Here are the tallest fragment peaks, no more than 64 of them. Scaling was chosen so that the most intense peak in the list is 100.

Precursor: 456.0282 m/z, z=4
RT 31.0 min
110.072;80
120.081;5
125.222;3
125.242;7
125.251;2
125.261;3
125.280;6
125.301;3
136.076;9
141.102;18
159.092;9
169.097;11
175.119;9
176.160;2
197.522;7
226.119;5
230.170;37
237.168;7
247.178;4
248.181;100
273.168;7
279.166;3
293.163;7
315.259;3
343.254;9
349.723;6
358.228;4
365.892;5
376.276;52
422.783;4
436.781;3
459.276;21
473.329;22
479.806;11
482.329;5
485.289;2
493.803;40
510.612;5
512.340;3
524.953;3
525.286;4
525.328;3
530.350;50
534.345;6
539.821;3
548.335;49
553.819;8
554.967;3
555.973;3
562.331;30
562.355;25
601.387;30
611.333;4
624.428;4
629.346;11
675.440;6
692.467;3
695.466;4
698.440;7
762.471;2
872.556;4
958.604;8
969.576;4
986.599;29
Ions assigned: 110.072 [imm(H)], 376.276 [y(1)], 530.350 [y(3)], 493.803 [b(6)(2+)], 230.170 [cleaved tag], 562.331 [b(7)(2+)], 601.387 [y(4)], 986.599 [b(6)], 473.329 [y(2)], 141.102 [internal-PA-28], 169.097 [internal-PA], 136.076 [imm(Y)], 343.254 [b(1)], 553.819 [b(7)-17(2+)], 958.604 [a(6)], 237.168 [y(2)(2+)], 698.440 [y(5)], 349.723 [y(5)(2+)], 482.329 [b(2)-17], 226.119 [internal-PAG], 872.556 [b(5)], 969.576 [b(6)-17], 436.781 [b(5)(2+)], 315.259 [a(1)], 692.467 [b(4)-17], 512.340 [y(3)-18], 485.289 [b(6)-17(2+)]
Shortlist:
  [TMT6plex]-LRPLYNHPAGPK[TMT6plex] | 0.99
Mass error: +0.6 ppm
Explained intensity: 58%
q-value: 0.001
Organism: Gadus morhua

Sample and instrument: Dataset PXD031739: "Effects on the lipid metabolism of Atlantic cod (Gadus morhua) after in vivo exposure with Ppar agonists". Sample from Gadus morhua. Juvenile male Atlantic cod were injected with the Ppar agonists WY-14,643 or GW501516 at low and high dose, or with solvent control. Liver proteomics with TMT 10-plex labelling was used to study effects on lipid metabolism. Recorded for this sample: material: liver. Enzyme: trypsin. Which instrument and fragmentation? Q Exactive and HCD.